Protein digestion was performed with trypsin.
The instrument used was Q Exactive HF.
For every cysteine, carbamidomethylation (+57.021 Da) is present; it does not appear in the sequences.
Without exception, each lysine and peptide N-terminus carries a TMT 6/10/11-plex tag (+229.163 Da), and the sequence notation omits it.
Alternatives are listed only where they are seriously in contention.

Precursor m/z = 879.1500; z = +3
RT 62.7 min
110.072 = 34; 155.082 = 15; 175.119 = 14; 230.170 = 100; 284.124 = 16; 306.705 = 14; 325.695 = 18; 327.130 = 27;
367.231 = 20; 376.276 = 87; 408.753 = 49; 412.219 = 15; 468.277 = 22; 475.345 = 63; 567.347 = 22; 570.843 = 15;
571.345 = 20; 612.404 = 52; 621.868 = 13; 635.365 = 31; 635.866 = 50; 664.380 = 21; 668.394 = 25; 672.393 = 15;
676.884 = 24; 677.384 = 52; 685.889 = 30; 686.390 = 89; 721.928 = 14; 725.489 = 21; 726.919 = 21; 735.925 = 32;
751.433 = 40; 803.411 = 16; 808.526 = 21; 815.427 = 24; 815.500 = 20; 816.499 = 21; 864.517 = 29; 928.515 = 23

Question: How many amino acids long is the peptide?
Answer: It contains 20 residues.

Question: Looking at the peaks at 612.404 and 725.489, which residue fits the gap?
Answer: Between the peaks lies a gap of 113.085, matching leucine or isoleucine (L/I), for which the residue mass is 113.084.

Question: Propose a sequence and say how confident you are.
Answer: HTVTM[Oxidation]IPGDGIGPELM[Oxidation]LHVK, firm, 99%

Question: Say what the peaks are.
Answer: 376.276 y(1); 475.345 y(2); 612.404 y(3); 306.705 y(3)^2; 725.489 y(4); 367.231 b(1); 468.277 b(2); 567.347 b(3); 668.394 b(4); 815.427 b(5); 928.515 b(6); 808.526 y(5)-CH4SO; 325.695 b(4)-H2O^2; 751.433 b(5)-CH4SO; 864.517 b(6)-CH4SO; 284.124 GPE internal; 327.130 PGDG internal; 110.072 immonium H; 230.170 cleaved tag

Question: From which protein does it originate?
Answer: Isocitrate dehydrogenase [NAD] subunit gamma 1, mitochondrial (Idh3g, P70404), residues 55 to 74.

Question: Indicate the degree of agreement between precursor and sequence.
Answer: Error +0.1 ppm vs. calculated m/z 879.1499.

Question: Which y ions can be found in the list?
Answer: y1, y2, y3 and y4.

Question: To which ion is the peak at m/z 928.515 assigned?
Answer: Assignment for m/z 928.515: b(6), i.e. the first 6 residues (HTVTMI), charge 1+.